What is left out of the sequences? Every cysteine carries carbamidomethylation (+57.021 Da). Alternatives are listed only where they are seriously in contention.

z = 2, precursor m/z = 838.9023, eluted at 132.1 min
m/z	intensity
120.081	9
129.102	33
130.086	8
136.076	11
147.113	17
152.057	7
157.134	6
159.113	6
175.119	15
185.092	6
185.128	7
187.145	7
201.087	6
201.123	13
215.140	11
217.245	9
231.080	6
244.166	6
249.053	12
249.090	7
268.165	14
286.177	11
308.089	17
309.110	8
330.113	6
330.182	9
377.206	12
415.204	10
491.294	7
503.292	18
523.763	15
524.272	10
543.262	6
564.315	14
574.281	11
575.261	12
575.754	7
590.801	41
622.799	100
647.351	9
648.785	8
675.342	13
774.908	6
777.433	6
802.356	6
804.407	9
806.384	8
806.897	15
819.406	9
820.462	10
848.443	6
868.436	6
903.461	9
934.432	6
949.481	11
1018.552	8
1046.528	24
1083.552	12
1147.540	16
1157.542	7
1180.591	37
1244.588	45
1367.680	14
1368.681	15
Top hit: LATM[+15.9949]PPM[+15.9949]VEGDGLASR
How sure: 99%
Also possible: none
Mods: oxidation on M4 and oxidation on M7
Molecular formula: C69H117N19O25S2
Calculated monoisotopic mass: 1675.7909 Da
Share of listed intensity explained: 42%
Bonds covered: 8 of 15
Protein's organism: Danio rerio
Residues whose order the peaks leave open: L1-A2, P6-M7, V8-E9, G10-D11, G12-S15
Assignments: a2 = 157.134; y1 = 175.119; b2 = 185.128; b3-H2O = 268.165; b3 = 286.177; b4-H2O = 415.204; y5 = 503.292; y11++ = 574.281; y12-CH4SO++ = 590.801; y12++ = 622.799; y7 = 675.342; y9 = 903.461; y11 = 1147.540; y12-CH4SO = 1180.591; y12 = 1244.588

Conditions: The sample was obtained from Danio rerio. Conditions of this sample: material: whole brain homogenate. Digestion was done with trypsin. The instrument used was Q Exactive.